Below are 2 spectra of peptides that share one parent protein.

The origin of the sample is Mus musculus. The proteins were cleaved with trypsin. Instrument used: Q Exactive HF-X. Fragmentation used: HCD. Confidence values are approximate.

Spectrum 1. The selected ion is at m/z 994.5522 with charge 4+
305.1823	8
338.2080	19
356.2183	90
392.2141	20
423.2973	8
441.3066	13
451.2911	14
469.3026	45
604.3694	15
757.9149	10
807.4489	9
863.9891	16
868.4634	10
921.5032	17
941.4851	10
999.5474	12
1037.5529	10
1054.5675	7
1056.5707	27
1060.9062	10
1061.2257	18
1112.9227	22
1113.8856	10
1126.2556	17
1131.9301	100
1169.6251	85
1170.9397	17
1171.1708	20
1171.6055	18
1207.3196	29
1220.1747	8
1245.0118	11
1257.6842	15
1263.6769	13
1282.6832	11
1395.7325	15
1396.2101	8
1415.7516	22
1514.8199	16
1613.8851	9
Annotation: 305.1823 y3, 338.2080 b3-18, 356.2183 b3, 392.2141 y4, 441.3066 a4, 451.2911 b4-18, 469.3026 b4, 604.3694 y6, 757.9149 y15^2+, 807.4489 y16^2+, 863.9891 y17^2+, 921.5032 y18^2+, 999.5474 y20^2+, 1056.5707 y21^2+, 1060.9062 y31^3+, 1112.9227 y33^3+, 1131.9301 y34^3+, 1169.6251 y35^3+, 1207.3196 y36^3+, 1245.0118 y37^3+, 1257.6842 y12, 1263.6769 y25^2+, 1415.7516 y14, 1514.8199 y15, 1613.8851 y16
Match: ELLIIGGVAARDQLSVLDNGVDIVVGTPGRLDDLVSTGK
ID confidence: 99%

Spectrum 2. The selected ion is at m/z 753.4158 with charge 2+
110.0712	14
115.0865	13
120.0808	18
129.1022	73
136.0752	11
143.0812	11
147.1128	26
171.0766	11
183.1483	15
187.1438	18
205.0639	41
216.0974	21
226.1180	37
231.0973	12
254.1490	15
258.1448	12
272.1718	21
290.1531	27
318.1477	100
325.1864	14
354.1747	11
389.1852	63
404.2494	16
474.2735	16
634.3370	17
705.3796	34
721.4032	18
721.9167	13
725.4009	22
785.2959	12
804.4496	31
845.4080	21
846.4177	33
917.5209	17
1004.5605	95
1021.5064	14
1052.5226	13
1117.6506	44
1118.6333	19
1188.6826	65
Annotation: 129.1022 y1-18, 147.1128 y1, 205.0639 b2, 231.0973 internal-TE, 254.1490 b3-64, 258.1448 y2-18, 290.1531 a3, 318.1477 b3, 325.1864 b4-64, 389.1852 b4, 404.2494 y3, 634.3370 y5, 705.3796 y6, 804.4496 y7, 917.5209 y8, 1004.5605 y9, 1117.6506 y10, 1188.6826 y11
Match: M[+15.9949]GLAISLVATEKEK
ID confidence: 99%

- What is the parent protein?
  ATP-dependent RNA helicase DDX1 (Ddx1, Q91VR5).

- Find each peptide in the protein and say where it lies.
  ELLIIGGVAARDQLSVLDNGVDIVVGTPGRLDDLVSTGK (320-358), MGLAISLVATEKEK (612-625).

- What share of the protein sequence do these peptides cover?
  Sequence coverage is 7% (53 of 740 residues).